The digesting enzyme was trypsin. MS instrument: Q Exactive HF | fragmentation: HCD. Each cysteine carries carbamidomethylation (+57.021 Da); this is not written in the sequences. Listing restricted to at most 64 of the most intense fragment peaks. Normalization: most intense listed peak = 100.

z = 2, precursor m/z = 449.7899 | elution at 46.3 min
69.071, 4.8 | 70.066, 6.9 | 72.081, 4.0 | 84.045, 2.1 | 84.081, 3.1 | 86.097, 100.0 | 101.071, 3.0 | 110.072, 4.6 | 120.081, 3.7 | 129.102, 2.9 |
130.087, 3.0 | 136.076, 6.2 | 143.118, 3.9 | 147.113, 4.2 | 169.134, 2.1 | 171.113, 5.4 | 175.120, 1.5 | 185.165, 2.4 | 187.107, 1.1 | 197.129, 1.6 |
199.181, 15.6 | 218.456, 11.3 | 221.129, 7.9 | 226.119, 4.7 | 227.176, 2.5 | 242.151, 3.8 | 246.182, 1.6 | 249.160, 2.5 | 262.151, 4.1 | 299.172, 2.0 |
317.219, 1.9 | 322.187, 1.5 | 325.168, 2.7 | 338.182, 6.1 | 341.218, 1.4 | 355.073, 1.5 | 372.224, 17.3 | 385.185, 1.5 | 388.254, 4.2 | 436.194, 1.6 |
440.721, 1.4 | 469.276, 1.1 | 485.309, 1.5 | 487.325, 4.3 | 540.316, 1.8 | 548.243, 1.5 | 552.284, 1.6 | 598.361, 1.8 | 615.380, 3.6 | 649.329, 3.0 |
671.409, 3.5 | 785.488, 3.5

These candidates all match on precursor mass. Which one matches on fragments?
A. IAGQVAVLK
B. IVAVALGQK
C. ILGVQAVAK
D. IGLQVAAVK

Option D.

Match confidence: 0.99
Annotation:
immonium V: 72.081
immonium Q-NH3: 84.045
immonium K-NH3: 84.081
immonium L/I: 86.097
immonium Q: 101.071
y1-H2O: 129.102
y1-NH3: 130.087
a2: 143.118
y1: 147.113
b2: 171.113
int. LQ: 242.151
y2: 246.182
int. GLQ: 299.172
y3: 317.219
int. LQV: 341.218
y4: 388.254
y5: 487.325
y6-NH3: 598.361
y6: 615.380
y8: 785.488